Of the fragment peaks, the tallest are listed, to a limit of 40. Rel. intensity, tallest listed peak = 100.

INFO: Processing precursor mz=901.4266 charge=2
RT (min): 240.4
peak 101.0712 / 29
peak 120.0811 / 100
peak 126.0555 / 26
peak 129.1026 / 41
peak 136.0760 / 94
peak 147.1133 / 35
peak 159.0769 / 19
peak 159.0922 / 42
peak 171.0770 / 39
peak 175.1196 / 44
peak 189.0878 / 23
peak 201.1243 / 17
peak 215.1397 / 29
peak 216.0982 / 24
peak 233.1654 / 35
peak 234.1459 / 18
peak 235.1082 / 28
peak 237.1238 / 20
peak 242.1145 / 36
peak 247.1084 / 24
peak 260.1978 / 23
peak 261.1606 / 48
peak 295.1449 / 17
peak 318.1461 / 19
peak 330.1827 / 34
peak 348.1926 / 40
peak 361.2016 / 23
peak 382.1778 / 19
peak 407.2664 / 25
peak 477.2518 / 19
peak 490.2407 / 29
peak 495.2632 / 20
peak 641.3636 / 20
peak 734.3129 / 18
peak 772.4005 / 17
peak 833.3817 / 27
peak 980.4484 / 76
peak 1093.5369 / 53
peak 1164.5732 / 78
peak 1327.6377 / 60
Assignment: TSASQYALFVEDEWR
Match confidence: high
Bond coverage: 10 of 14 | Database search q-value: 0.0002 | Residues whose order the peaks leave open: T1-S2, A3-Q5, E11-D12
Fragment annotation:
m/z 101.0712: immonium Q
m/z 120.0811: immonium F
m/z 136.0760: immonium Y
m/z 159.0769: internal SA
m/z 159.0922: immonium W
m/z 171.0770: b_2-H2O
m/z 175.1196: y_1
m/z 189.0878: b_2
m/z 216.0982: internal SQ
m/z 233.1654: internal LF-CO
m/z 235.1082: internal YA
m/z 242.1145: b_3-H2O
m/z 261.1606: internal LF
m/z 348.1926: internal YAL
m/z 361.2016: y_2
m/z 490.2407: y_3
m/z 495.2632: internal YALF
m/z 734.3129: y_5
m/z 833.3817: y_6
m/z 980.4484: y_7
m/z 1093.5369: y_8
m/z 1164.5732: y_9
m/z 1327.6377: y_10

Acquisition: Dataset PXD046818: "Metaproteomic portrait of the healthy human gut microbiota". Re-analysis of ten public label-free fecal metaproteomics datasets from healthy adults across several countries, aiming to define core and variable gut microbial functions and taxon contributions to metabolic pathways. Results are rank-based or averaged across datasets because preparation and analytical methods differ. Conditions of this sample: organism: human gut metagenome; material: feces; clinical group: healthy. Proteins were subjected to digestion with trypsin. The fragmentation method was HCD, and the measurements were made on orbitrap.